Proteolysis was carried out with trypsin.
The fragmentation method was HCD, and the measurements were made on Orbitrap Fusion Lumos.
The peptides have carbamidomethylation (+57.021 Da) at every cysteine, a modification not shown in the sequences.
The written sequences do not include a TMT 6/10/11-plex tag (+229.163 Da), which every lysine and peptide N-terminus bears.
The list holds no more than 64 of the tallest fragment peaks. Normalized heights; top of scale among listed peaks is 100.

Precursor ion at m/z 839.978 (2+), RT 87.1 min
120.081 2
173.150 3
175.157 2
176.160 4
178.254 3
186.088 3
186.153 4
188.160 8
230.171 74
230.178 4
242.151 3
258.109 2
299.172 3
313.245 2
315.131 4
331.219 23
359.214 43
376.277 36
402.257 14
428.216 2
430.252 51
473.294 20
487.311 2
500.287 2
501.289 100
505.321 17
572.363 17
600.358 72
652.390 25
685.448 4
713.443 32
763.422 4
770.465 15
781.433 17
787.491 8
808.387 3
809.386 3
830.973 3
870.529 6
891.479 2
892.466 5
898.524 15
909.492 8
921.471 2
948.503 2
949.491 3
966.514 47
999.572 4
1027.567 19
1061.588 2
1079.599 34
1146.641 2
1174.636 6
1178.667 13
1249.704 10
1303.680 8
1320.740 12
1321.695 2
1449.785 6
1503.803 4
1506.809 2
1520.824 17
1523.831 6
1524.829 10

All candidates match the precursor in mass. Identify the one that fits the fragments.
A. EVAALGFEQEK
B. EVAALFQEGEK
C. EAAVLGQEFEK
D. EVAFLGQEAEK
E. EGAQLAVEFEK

EAAVLGQEFEK, listed as C.

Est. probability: 0.99
Matched peaks: 376.277: y1, 505.321: y2, 652.390: y3, 781.433: y4, 909.492: y5, 966.514: y6, 1079.599: y7, 1178.667: y8, 1249.704: y9, 1320.740: y10, 359.214: b1, 430.252: b2, 501.289: b3, 600.358: b4, 713.443: b5, 770.465: b6, 898.524: b7, 1027.567: b8, 1174.636: b9, 1303.680: b10, 487.311: y2-H2O, 763.422: y4-H2O, 891.479: y5-H2O, 892.466: y5-NH3, 948.503: y6-H2O, 949.491: y6-NH3, 1061.588: y7-H2O, 331.219: a1, 402.257: a2, 473.294: a3, 572.363: a4, 685.448: a5, 870.529: a7, 999.572: a8, 1146.641: a9, 830.973: parent-H2O++, 186.088: GQ internal, 242.151: AAV internal, 258.109: QE internal, 299.172: LGQ internal, 315.131: GQE internal, 428.216: LGQE internal, 120.081: Imm-F, 230.171: tag ion